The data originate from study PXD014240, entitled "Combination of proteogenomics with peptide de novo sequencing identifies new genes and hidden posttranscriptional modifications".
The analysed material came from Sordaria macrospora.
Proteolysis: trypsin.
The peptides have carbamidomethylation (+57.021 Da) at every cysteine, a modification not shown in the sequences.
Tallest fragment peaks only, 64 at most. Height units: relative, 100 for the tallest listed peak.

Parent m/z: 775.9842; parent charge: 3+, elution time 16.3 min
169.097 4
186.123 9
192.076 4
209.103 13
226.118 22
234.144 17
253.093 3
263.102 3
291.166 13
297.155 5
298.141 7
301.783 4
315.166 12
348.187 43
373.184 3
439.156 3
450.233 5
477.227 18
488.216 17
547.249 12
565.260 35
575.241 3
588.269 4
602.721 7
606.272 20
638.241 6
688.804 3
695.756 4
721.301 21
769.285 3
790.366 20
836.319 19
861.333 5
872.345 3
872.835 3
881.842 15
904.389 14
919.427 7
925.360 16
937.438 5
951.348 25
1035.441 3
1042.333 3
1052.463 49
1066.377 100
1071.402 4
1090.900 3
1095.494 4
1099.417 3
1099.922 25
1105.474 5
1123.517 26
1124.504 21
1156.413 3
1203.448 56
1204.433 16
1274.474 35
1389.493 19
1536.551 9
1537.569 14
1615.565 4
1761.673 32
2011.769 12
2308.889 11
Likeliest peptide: KGEYSPQFDAHDDDDEEGGSK
Confidence: 0.99
Elemental formula: C96H136N26O42
Precursor error: +0.1 ppm
Intensity explained: 78%
Cleavages seen: 17 of 20
Protein: DUF7918 domain-containing protein (SMACR_03396, A0A8S8ZWK4)
Position in protein: 12-32
Identified fragments:
b2-NH3: 169.097
b2: 186.123
int. AH: 209.103
int. PQ: 226.118
y2: 234.144
int. HD: 253.093
int. FD: 263.102
y3: 291.166
b3-H2O: 297.155
b3-NH3: 298.141
b3: 315.166
y4: 348.187
int. PQF: 373.184
int. DAHD: 439.156
y5: 477.227
b5-H2O: 547.249
b5: 565.260
y6-H2O: 588.269
y6: 606.272
y7: 721.301
b7: 790.366
y8: 836.319
y16-H2O(2+): 872.345
y16-NH3(2+): 872.835
b8-H2O: 919.427
b16(2+): 925.360
b8: 937.438
y9: 951.348
b9-NH3: 1035.441
b9: 1052.463
y10: 1066.377
y20-NH3(2+): 1090.900
y20(2+): 1099.417
b10: 1123.517
y11: 1203.448
y12: 1274.474
y13: 1389.493
y14: 1536.551
y16: 1761.673
y18: 2011.769